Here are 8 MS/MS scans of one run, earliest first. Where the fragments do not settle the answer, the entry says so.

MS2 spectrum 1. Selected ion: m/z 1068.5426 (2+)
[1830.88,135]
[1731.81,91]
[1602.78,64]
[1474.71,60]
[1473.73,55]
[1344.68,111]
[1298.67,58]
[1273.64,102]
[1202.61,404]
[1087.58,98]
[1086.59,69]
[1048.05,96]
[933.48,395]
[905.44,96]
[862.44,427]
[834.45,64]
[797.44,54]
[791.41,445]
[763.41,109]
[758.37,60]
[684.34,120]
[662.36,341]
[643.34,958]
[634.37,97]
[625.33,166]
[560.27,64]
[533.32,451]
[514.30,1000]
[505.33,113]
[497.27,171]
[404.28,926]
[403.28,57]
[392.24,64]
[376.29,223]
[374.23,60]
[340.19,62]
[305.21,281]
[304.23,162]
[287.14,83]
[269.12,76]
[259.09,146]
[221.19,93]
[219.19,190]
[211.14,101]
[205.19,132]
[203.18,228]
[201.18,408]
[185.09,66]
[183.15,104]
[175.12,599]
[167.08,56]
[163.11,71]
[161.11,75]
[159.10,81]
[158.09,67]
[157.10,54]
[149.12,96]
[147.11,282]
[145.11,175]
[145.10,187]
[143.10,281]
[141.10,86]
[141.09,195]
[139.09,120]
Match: (+304.21)-VEEEAAPSIFDEPLER via the M+1 peak 99%
Formula: C87[13C]7H147N22[15N]O33; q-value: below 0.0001; Protein match: Leiomodin-1 (LMOD1, P29536); Measured neutral mass: 2135.071 Da (M+1 peak)
What each peak is:
[1830.88,135] "none"
[1731.81,91] "y15"
[1602.78,64] "y14"
[1474.71,60] "b11-H2O"
[1473.73,55] "y13"
[1344.68,111] "y12"
[1298.67,58] "none"
[1273.64,102] "y11"
[1202.61,404] "y10"
[1087.58,98] "none"
[1086.59,69] "none"
[1048.05,96] "none"
[933.48,395] "b6"
[905.44,96] "y7"
[862.44,427] "b5"
[834.45,64] "a5"
[797.44,54] "none"
[791.41,445] "b4"
[763.41,109] "a4"
[758.37,60] "y6"
[684.34,120] "none"
[662.36,341] "b3"
[643.34,958] "y5"
[634.37,97] "a3"
[625.33,166] "y5-H2O"
[560.27,64] "int PSIFD"
[533.32,451] "b2"
[514.30,1000] "y4"
[505.33,113] "a2"
[497.27,171] "y4-NH3"
[404.28,926] "b1"
[403.28,57] "none"
[392.24,64] "none"
[376.29,223] "a1"
[374.23,60] "none"
[340.19,62] "int EPL"
[305.21,281] "none"
[304.23,162] "none"
[287.14,83] "y2-NH3"
[269.12,76] "none"
[259.09,146] "int EE"
[221.19,93] "none"
[219.19,190] "none"
[211.14,101] "int PL"
[205.19,132] "none"
[203.18,228] "none"
[201.18,408] "none"
[185.09,66] "int PS"
[183.15,104] "int PL-CO"
[175.12,599] "y1"
[167.08,56] "int PS-H2O"
[163.11,71] "none"
[161.11,75] "none"
[159.10,81] "none"
[158.09,67] "y1-NH3"
[157.10,54] "int PS-CO"
[149.12,96] "none"
[147.11,282] "none"
[145.11,175] "none"
[145.10,187] "none"
[143.10,281] "none"
[141.10,86] "none"
[141.09,195] "none"
[139.09,120] "none"

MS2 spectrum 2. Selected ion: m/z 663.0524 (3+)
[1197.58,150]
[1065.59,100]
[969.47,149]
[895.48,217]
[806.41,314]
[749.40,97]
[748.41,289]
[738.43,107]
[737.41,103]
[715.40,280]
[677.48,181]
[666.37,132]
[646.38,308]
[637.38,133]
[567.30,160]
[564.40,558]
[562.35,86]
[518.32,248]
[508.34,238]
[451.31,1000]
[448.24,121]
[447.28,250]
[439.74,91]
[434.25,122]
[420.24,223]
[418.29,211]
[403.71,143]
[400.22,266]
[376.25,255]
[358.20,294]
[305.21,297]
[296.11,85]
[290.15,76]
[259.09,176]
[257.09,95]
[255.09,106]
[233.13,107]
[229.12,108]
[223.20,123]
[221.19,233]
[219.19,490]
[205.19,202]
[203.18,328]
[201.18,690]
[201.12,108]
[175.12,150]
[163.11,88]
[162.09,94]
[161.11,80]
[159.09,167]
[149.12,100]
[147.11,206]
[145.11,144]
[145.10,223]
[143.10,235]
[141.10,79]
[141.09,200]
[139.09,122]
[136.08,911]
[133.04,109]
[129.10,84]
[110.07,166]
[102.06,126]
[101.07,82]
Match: (+304.21)-AAAQC(+57.02)YIDLIIK(+304.21) 99%
Formula: C76[13C]14H151N21[15N]2O24S; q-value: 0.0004; Protein match: Coatomer subunit beta (COPB1, P53618); Measured neutral mass: 1986.135 Da
What each peak is:
[1197.58,150] "b8"
[1065.59,100] "none"
[969.47,149] "b6"
[895.48,217] "none"
[806.41,314] "b5"
[749.40,97] "none"
[748.41,289] "none"
[738.43,107] "none"
[737.41,103] "none"
[715.40,280] "none"
[677.48,181] "y3"
[666.37,132] "none"
[646.38,308] "b4"
[637.38,133] "none"
[567.30,160] "none"
[564.40,558] "y2"
[562.35,86] "none"
[518.32,248] "b3"
[508.34,238] "none"
[451.31,1000] "y1"
[448.24,121] "none"
[447.28,250] "b2"
[439.74,91] "none"
[434.25,122] "none"
[420.24,223] "none"
[418.29,211] "none"
[403.71,143] "none"
[400.22,266] "none"
[376.25,255] "b1"
[358.20,294] "none"
[305.21,297] "tag ion"
[296.11,85] "none"
[290.15,76] "none"
[259.09,176] "none"
[257.09,95] "none"
[255.09,106] "none"
[233.13,107] "none"
[229.12,108] "none"
[223.20,123] "none"
[221.19,233] "none"
[219.19,490] "none"
[205.19,202] "none"
[203.18,328] "none"
[201.18,690] "none"
[201.12,108] "none"
[175.12,150] "none"
[163.11,88] "none"
[162.09,94] "none"
[161.11,80] "none"
[159.09,167] "none"
[149.12,100] "none"
[147.11,206] "none"
[145.11,144] "none"
[145.10,223] "none"
[143.10,235] "none"
[141.10,79] "none"
[141.09,200] "none"
[139.09,122] "none"
[136.08,911] "immonium Y"
[133.04,109] "immonium C(cam)"
[129.10,84] "none"
[110.07,166] "none"
[102.06,126] "none"
[101.07,82] "immonium Q"

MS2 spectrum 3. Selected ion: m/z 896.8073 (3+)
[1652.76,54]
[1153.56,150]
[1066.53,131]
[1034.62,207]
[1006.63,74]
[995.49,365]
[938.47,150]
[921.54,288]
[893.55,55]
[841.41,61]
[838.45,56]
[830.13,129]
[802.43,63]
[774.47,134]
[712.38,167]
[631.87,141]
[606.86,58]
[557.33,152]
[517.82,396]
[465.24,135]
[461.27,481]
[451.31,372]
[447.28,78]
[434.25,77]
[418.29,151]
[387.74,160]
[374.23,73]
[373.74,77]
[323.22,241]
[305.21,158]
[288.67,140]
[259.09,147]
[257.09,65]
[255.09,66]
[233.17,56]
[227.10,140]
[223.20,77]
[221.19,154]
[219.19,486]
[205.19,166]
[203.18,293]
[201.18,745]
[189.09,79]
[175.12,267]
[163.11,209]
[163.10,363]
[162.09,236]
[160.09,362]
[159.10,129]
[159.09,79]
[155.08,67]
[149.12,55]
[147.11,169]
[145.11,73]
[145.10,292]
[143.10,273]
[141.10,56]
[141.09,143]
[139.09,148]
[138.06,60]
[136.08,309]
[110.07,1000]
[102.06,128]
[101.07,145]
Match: (+304.21)-RDVVFLIDGSQSAGPEFQYVR via the M+1 peak 98%
Formula: C114[13C]7H187N32[15N]O36; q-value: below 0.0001; Protein match: Collagen alpha-3(VI) chain (COL6A3, P12111); Measured neutral mass: 2687.400 Da (M+1 peak)
What each peak is:
[1652.76,54] "none"
[1153.56,150] "y10"
[1066.53,131] "y9"
[1034.62,207] "b6"
[1006.63,74] "a6"
[995.49,365] "y8"
[938.47,150] "y7"
[921.54,288] "b5"
[893.55,55] "a5"
[841.41,61] "y6"
[838.45,56] "b13-NH3++"
[830.13,129] "none"
[802.43,63] "b12-H2O++"
[774.47,134] "b4"
[712.38,167] "y5"
[631.87,141] "b8++"
[606.86,58] "none"
[557.33,152] "none"
[517.82,396] "b6++"
[465.24,135] "none"
[461.27,481] "b5++"
[451.31,372] "none"
[447.28,78] "none"
[434.25,77] "none"
[418.29,151] "none"
[387.74,160] "b4++"
[374.23,73] "none"
[373.74,77] "none"
[323.22,241] "none"
[305.21,158] "tag ion"
[288.67,140] "b2++"
[259.09,147] "none"
[257.09,65] "none"
[255.09,66] "none"
[233.17,56] "none"
[227.10,140] "none"
[223.20,77] "none"
[221.19,154] "none"
[219.19,486] "none"
[205.19,166] "none"
[203.18,293] "none"
[201.18,745] "none"
[189.09,79] "none"
[175.12,267] "y1"
[163.11,209] "none"
[163.10,363] "none"
[162.09,236] "none"
[160.09,362] "none"
[159.10,129] "none"
[159.09,79] "none"
[155.08,67] "none"
[149.12,55] "none"
[147.11,169] "none"
[145.11,73] "none"
[145.10,292] "none"
[143.10,273] "none"
[141.10,56] "none"
[141.09,143] "none"
[139.09,148] "none"
[138.06,60] "none"
[136.08,309] "immonium Y"
[110.07,1000] "none"
[102.06,128] "immonium E"
[101.07,145] "immonium Q"

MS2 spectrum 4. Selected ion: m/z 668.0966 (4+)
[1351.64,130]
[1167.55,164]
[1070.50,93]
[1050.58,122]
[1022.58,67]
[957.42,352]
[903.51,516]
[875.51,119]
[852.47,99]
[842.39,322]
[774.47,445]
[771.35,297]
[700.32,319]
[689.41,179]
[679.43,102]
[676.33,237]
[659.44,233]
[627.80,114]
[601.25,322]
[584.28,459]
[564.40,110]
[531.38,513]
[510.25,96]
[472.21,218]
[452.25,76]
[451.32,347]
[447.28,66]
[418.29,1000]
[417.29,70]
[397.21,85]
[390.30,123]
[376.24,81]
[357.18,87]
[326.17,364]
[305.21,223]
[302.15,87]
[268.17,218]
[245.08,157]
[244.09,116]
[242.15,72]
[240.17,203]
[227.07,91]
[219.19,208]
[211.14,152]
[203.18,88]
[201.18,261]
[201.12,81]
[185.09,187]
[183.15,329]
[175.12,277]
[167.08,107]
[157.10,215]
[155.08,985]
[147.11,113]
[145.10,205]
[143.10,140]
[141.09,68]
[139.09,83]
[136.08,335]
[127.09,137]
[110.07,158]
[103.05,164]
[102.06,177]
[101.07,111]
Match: (+304.21)-LLQDEFPGIPSPLDAAVEC(+57.02)HR via the M+1 peak 99%
Formula: C111[13C]7H186N31[15N]O36S; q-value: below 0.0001; Protein match: Hemopexin (HPX, P02790); Measured neutral mass: 2668.357 Da (M+1 peak)
What each peak is:
[1351.64,130] "y12"
[1167.55,164] "y10"
[1070.50,93] "y9"
[1050.58,122] "b6"
[1022.58,67] "a6"
[957.42,352] "y8"
[903.51,516] "b5"
[875.51,119] "a5"
[852.47,99] "none"
[842.39,322] "y7"
[774.47,445] "b4"
[771.35,297] "y6"
[700.32,319] "y5"
[689.41,179] "none"
[679.43,102] "none"
[676.33,237] "y12++"
[659.44,233] "b3"
[627.80,114] "y11++"
[601.25,322] "y4"
[584.28,459] "y10++"
[564.40,110] "none"
[531.38,513] "b2"
[510.25,96] "int PSPLD"
[472.21,218] "y3"
[452.25,76] "int PGIPS"
[451.32,347] "none"
[447.28,66] "none"
[418.29,1000] "b1"
[417.29,70] "none"
[397.21,85] "int PLDA"
[390.30,123] "a1"
[376.24,81] "none"
[357.18,87] "int LQD"
[326.17,364] "int PLD"
[305.21,223] "none"
[302.15,87] "int FPG"
[268.17,218] "int PGI"
[245.08,157] "int DE"
[244.09,116] "int QD"
[242.15,72] "int LQ"
[240.17,203] "none"
[227.07,91] "int DE-H2O"
[219.19,208] "none"
[211.14,152] "int IP"
[203.18,88] "none"
[201.18,261] "none"
[201.12,81] "none"
[185.09,187] "int PS"
[183.15,329] "int IP-CO"
[175.12,277] "y1"
[167.08,107] "int PS-H2O"
[157.10,215] "int PS-CO"
[155.08,985] "int PG"
[147.11,113] "none"
[145.10,205] "none"
[143.10,140] "none"
[141.09,68] "none"
[139.09,83] "none"
[136.08,335] "none"
[127.09,137] "int PG-CO"
[110.07,158] "immonium H"
[103.05,164] "none"
[102.06,177] "immonium E"
[101.07,111] "immonium Q"

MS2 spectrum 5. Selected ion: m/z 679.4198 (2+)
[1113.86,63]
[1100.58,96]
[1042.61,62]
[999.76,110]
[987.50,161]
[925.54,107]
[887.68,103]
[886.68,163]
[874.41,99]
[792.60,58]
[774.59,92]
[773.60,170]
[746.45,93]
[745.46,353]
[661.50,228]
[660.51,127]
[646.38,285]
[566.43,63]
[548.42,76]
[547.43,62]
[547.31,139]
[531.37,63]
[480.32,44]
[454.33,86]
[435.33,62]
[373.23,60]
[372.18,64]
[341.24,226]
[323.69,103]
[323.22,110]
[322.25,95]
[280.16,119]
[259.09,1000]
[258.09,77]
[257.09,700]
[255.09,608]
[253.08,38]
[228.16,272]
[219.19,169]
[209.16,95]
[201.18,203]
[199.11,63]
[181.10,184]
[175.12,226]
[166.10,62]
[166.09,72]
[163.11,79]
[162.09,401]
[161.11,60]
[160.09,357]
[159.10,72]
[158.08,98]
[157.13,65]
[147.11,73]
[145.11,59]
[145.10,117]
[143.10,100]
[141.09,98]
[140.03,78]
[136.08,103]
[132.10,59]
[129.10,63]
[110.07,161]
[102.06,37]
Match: (+304.21)-QNVVPTVLAL 65%
Measured neutral mass: 1356.825 Da
What each peak is:
[1113.86,63] "none"
[1100.58,96] "none"
[1042.61,62] "b7"
[999.76,110] "none"
[987.50,161] "none"
[925.54,107] "b6-H2O"
[887.68,103] "none"
[886.68,163] "none"
[874.41,99] "none"
[792.60,58] "none"
[774.59,92] "none"
[773.60,170] "none"
[746.45,93] "none"
[745.46,353] "none"
[661.50,228] "none"
[660.51,127] "none"
[646.38,285] "b3"
[566.43,63] "none"
[548.42,76] "none"
[547.43,62] "none"
[547.31,139] "b2"
[531.37,63] "none"
[480.32,44] "none"
[454.33,86] "none"
[435.33,62] "none"
[373.23,60] "none"
[372.18,64] "none"
[341.24,226] "none"
[323.69,103] "none"
[323.22,110] "none"
[322.25,95] "none"
[280.16,119] "none"
[259.09,1000] "none"
[258.09,77] "none"
[257.09,700] "none"
[255.09,608] "none"
[253.08,38] "none"
[228.16,272] "none"
[219.19,169] "none"
[209.16,95] "none"
[201.18,203] "none"
[199.11,63] "none"
[181.10,184] "none"
[175.12,226] "none"
[166.10,62] "none"
[166.09,72] "none"
[163.11,79] "none"
[162.09,401] "none"
[161.11,60] "none"
[160.09,357] "none"
[159.10,72] "none"
[158.08,98] "none"
[157.13,65] "none"
[147.11,73] "none"
[145.11,59] "none"
[145.10,117] "none"
[143.10,100] "none"
[141.09,98] "none"
[140.03,78] "none"
[136.08,103] "none"
[132.10,59] "y1"
[129.10,63] "none"
[110.07,161] "none"
[102.06,37] "none"

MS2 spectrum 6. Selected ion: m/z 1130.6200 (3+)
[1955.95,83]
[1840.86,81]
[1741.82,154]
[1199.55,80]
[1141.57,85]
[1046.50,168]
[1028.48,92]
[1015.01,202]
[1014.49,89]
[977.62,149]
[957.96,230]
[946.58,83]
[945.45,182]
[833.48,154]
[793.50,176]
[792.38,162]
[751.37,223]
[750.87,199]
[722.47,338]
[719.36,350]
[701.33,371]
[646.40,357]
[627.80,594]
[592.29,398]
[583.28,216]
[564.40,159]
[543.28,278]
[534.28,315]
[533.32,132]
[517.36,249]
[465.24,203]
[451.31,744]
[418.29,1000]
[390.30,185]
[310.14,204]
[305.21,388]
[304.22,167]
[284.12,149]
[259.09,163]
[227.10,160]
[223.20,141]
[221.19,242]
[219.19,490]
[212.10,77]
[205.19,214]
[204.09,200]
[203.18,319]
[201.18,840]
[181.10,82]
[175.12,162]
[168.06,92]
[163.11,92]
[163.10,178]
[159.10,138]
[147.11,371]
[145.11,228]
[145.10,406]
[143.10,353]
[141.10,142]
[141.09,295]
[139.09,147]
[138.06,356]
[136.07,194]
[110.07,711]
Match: (+304.21)-NDANPETHAFVTSPEIVTALAIAGTLK(+304.21) via the M+1 peak 99%
Formula: C137[13C]14H246N38[15N]2O47; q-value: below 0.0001; Protein match: Aconitate hydratase, mitochondrial (ACO2, Q99798); Measured neutral mass: 3388.838 Da (M+1 peak)
What each peak is:
[1955.95,83] "none"
[1840.86,81] "none"
[1741.82,154] "none"
[1199.55,80] "none"
[1141.57,85] "b19-NH3++"
[1046.50,168] "b7"
[1028.48,92] "b7-H2O"
[1015.01,202] "none"
[1014.49,89] "b16++"
[977.62,149] "y7"
[957.96,230] "b15++"
[946.58,83] "none"
[945.45,182] "b6"
[833.48,154] "none"
[793.50,176] "y5"
[792.38,162] "b12-H2O++"
[751.37,223] "b11++ 13C"
[750.87,199] "b11++"
[722.47,338] "y4"
[719.36,350] "b4"
[701.33,371] "b10++"
[646.40,357] "none"
[627.80,594] "b9++"
[592.29,398] "b8++"
[583.28,216] "b8-H2O++"
[564.40,159] "y2"
[543.28,278] "none"
[534.28,315] "b2"
[533.32,132] "none"
[517.36,249] "none"
[465.24,203] "none"
[451.31,744] "y1"
[418.29,1000] "none"
[390.30,185] "none"
[310.14,204] "none"
[305.21,388] "tag ion"
[304.22,167] "none"
[284.12,149] "none"
[259.09,163] "none"
[227.10,160] "none"
[223.20,141] "none"
[221.19,242] "none"
[219.19,490] "none"
[212.10,77] "none"
[205.19,214] "none"
[204.09,200] "none"
[203.18,319] "none"
[201.18,840] "none"
[181.10,82] "none"
[175.12,162] "none"
[168.06,92] "none"
[163.11,92] "none"
[163.10,178] "none"
[159.10,138] "none"
[147.11,371] "none"
[145.11,228] "none"
[145.10,406] "none"
[143.10,353] "none"
[141.10,142] "none"
[141.09,295] "none"
[139.09,147] "none"
[138.06,356] "none"
[136.07,194] "none"
[110.07,711] "immonium H"

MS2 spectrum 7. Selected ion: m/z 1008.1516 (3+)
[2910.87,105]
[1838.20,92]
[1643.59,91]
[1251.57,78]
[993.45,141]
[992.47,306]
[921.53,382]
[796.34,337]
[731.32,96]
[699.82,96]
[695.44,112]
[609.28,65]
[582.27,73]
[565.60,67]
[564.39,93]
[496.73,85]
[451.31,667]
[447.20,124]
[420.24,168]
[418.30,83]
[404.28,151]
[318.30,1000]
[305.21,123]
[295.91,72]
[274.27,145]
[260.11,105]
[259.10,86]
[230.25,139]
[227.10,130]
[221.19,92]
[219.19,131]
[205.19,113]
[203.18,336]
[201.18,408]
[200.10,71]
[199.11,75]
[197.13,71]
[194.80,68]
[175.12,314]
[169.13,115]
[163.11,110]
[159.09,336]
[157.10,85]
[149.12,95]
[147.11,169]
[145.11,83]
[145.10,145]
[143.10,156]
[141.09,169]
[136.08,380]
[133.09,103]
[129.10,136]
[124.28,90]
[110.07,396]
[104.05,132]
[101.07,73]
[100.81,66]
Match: (+304.21)-DSC(+57.02)EPVMQFFGFYWPEMLK(+304.21) via the M+3 peak 85%
Formula: C127[13C]14H203N29[15N]2O36S3; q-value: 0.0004; Protein match: Secreted frizzled-related protein 1 (SFRP1, Q8N474); Measured neutral mass: 3021.433 Da (M+3 peak)
What each peak is:
[2910.87,105] "none"
[1838.20,92] "none"
[1643.59,91] "none"
[1251.57,78] "b8"
[993.45,141] "none"
[992.47,306] "b6"
[921.53,382] "y5"
[796.34,337] "b4"
[731.32,96] "none"
[699.82,96] "none"
[695.44,112] "y3"
[609.28,65] "none"
[582.27,73] "none"
[565.60,67] "none"
[564.39,93] "y2"
[496.73,85] "none"
[451.31,667] "y1"
[447.20,124] "int YWP"
[420.24,168] "b1"
[418.30,83] "none"
[404.28,151] "none"
[318.30,1000] "none"
[305.21,123] "none"
[295.91,72] "none"
[274.27,145] "none"
[260.11,105] "none"
[259.10,86] "none"
[230.25,139] "none"
[227.10,130] "none"
[221.19,92] "none"
[219.19,131] "none"
[205.19,113] "none"
[203.18,336] "none"
[201.18,408] "none"
[200.10,71] "none"
[199.11,75] "none"
[197.13,71] "none"
[194.80,68] "none"
[175.12,314] "none"
[169.13,115] "none"
[163.11,110] "none"
[159.09,336] "immonium W"
[157.10,85] "none"
[149.12,95] "none"
[147.11,169] "none"
[145.11,83] "none"
[145.10,145] "none"
[143.10,156] "none"
[141.09,169] "none"
[136.08,380] "immonium Y"
[133.09,103] "none"
[129.10,136] "none"
[124.28,90] "none"
[110.07,396] "none"
[104.05,132] "immonium M"
[101.07,73] "immonium Q"
[100.81,66] "none"

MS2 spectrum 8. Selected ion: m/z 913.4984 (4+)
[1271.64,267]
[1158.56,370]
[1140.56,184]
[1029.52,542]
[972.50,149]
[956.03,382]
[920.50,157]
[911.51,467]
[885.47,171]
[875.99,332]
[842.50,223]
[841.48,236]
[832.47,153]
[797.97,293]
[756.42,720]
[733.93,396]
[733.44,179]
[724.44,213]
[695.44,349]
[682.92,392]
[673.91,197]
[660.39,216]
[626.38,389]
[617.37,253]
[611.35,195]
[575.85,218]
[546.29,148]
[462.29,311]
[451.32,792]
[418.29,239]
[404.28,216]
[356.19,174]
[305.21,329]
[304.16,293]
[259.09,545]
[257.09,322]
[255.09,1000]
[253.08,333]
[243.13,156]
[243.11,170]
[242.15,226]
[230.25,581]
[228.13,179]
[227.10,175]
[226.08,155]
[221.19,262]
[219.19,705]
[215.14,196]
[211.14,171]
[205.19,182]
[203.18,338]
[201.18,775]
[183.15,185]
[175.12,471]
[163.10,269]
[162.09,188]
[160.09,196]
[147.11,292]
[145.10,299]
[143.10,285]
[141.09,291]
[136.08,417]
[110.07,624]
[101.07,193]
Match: (+304.21)-K(+304.21)ADLNTITESSAALQNLIEGSEPILEER via the M+1 peak 95%
Formula: C143[13C]14H265N41[15N]2O55; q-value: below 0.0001; Protein match: Utrophin (UTRN, P46939); Measured neutral mass: 3649.964 Da (M+1 peak)
What each peak is:
[1271.64,267] "y11"
[1158.56,370] "y10"
[1140.56,184] "y10-H2O"
[1029.52,542] "y9"
[972.50,149] "y8"
[956.03,382] "b13++"
[920.50,157] "b12++"
[911.51,467] "b12-H2O++"
[885.47,171] "y7"
[875.99,332] "b11-H2O++"
[842.50,223] "none"
[841.48,236] "b10++"
[832.47,153] "b10-H2O++"
[797.97,293] "b9++"
[756.42,720] "y6"
[733.93,396] "none"
[733.44,179] "b8++"
[724.44,213] "b8-H2O++"
[695.44,349] "none"
[682.92,392] "b7++"
[673.91,197] "b7-H2O++"
[660.39,216] "none"
[626.38,389] "b6++"
[617.37,253] "b6-H2O++"
[611.35,195] "none"
[575.85,218] "b5++"
[546.29,148] "y4"
[462.29,311] "b3++"
[451.32,792] "none"
[418.29,239] "none"
[404.28,216] "none"
[356.19,174] "int LQN"
[305.21,329] "none"
[304.16,293] "y2"
[259.09,545] "none"
[257.09,322] "none"
[255.09,1000] "none"
[253.08,333] "none"
[243.13,156] "none"
[243.11,170] "none"
[242.15,226] "none"
[230.25,581] "none"
[228.13,179] "none"
[227.10,175] "none"
[226.08,155] "none"
[221.19,262] "none"
[219.19,705] "none"
[215.14,196] "none"
[211.14,171] "none"
[205.19,182] "none"
[203.18,338] "none"
[201.18,775] "none"
[183.15,185] "none"
[175.12,471] "y1"
[163.10,269] "none"
[162.09,188] "none"
[160.09,196] "none"
[147.11,292] "none"
[145.10,299] "none"
[143.10,285] "none"
[141.09,291] "none"
[136.08,417] "none"
[110.07,624] "none"
[101.07,193] "immonium Q"

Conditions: The sample comes from Homo sapiens. Proteolysis was carried out with trypsin. Instrument of acquisition: Q Exactive.